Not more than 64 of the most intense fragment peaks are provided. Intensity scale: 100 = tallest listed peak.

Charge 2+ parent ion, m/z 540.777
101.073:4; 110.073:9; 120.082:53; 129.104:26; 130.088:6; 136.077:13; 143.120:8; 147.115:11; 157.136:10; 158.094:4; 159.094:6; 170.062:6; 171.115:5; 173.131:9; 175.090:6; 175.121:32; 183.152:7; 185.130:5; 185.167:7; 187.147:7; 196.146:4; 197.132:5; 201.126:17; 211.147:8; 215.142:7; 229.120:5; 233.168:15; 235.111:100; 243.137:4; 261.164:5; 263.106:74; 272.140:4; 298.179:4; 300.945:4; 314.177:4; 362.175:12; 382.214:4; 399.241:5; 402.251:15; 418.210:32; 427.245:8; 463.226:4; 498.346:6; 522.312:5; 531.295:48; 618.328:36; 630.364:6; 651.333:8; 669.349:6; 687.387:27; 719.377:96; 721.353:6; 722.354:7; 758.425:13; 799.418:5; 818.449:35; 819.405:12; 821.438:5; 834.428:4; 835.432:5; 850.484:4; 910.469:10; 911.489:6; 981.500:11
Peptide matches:
1) DFVTSLGADR	0.99
Formula: C46H73N13O17; Share of listed intensity explained: 61%; Backbone bonds with an ion: 6 of 9; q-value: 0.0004
Interpreted peaks: [(120.082, "immonium F"), (143.120, "int(LG-28)"), (158.094, "y(1)-17"), (171.115, "int(LG)"), (173.131, "int(VT-28)"), (175.121, "y(1)"), (201.126, "int(VT)"), (235.111, "a(2)"), (263.106, "b(2)"), (272.140, "y(2)-18"), (362.175, "b(3)"), (418.210, "y(4)"), (463.226, "b(4)"), (531.295, "y(5)"), (618.328, "y(6)"), (719.377, "y(7)"), (818.449, "y(8)")]

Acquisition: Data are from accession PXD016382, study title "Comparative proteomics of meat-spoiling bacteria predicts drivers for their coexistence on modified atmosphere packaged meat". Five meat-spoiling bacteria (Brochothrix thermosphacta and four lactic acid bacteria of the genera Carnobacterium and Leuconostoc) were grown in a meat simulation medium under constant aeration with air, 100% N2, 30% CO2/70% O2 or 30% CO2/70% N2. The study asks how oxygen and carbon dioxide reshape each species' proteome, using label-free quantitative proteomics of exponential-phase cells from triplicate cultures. Sample conditions: material: bacterial cells; medium: meat simulation medium; time: exponential growth phase. The digesting enzyme was trypsin. Data were collected with HCD fragmentation on Q Exactive HF-X.